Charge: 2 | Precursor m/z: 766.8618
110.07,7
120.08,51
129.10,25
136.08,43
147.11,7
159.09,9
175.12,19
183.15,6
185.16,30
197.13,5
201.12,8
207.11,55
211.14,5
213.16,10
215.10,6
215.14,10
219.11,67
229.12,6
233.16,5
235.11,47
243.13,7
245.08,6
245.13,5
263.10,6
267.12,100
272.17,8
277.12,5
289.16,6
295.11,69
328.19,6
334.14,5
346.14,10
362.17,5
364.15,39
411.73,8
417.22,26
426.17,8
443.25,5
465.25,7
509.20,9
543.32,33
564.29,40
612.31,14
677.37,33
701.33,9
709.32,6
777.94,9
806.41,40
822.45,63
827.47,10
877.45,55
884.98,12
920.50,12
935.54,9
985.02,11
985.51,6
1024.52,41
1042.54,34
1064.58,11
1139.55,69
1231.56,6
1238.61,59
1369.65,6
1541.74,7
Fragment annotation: y1+ = 175.12 | y2+ = 289.16 | y4+ = 417.22 | y5+ = 564.29 | y6+ = 677.37 | y7+ = 806.41 | y8+ = 877.45 | y9+ = 1024.52 | y10+ = 1139.55 | y11+ = 1238.61 | y12+ = 1369.65 | b2+ = 295.11 | b4+ = 509.20 | a2+ = 267.12 | VD internal = 215.10 | EI-CO internal = 215.14 | FA internal = 219.11 | DF-CO internal = 235.11 | EI internal = 243.13 | DF internal = 263.10 | DFA internal = 334.14 | MVD internal = 346.14 | VDF internal = 362.17 | immonium F = 120.08 | immonium Y = 136.08
Best match: YMVDFAEIFGANR (confidence 0.99)
PTMs: none; Calculated mass: 1531.7129 Da; Matched intensity: 61%; Backbone bonds with an ion: 11 of 12; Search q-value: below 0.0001; Measured neutral mass: 1531.709 Da; Stretches of unproven order: G10-A11

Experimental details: This sample is of Nasonia vitripennis origin. The proteins were cleaved with trypsin. Instrument for these spectra: Q Exactive HF.